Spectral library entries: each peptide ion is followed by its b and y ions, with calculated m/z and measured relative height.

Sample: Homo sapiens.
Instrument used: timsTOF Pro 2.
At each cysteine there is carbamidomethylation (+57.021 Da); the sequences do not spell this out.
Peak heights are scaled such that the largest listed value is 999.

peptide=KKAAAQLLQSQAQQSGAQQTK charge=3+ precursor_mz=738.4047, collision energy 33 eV
356.229 724 b7++
399.271 362 b4
470.309 387 b5
476.801 612 b9++
520.317 400 b10++
575.315 999 y5
584.346 749 b11++
619.864 724 b12++
631.310 799 y12++
632.336 812 y6
683.894 949 b13++
711.451 275 b7
719.368 412 y7
747.923 612 b14++
791.439 125 b15++
824.535 337 b8
847.427 275 y8
855.468 487 b17++
919.498 612 b18++
952.594 662 b9
975.485 125 y9
983.527 837 b19++
1034.051 599 b20++
1046.522 487 y10
1174.581 262 y11
1238.722 500 b12
1261.613 125 y12

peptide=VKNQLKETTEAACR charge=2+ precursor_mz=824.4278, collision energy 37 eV
470.272 999 b4
477.224 824 y4
583.356 380 b5
606.266 555 y5
711.451 159 b6
808.362 936 y7
840.494 444 b7
937.404 555 y8
1065.499 729 y9
1178.583 222 y10

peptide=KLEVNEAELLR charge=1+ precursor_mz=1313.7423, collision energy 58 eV
401.287 196 y3
601.367 856 y5
713.383 178 b6
844.452 518 y7
913.463 375 b8
943.521 482 y8
1026.547 428 b9
1139.631 999 b10
1185.647 250 y10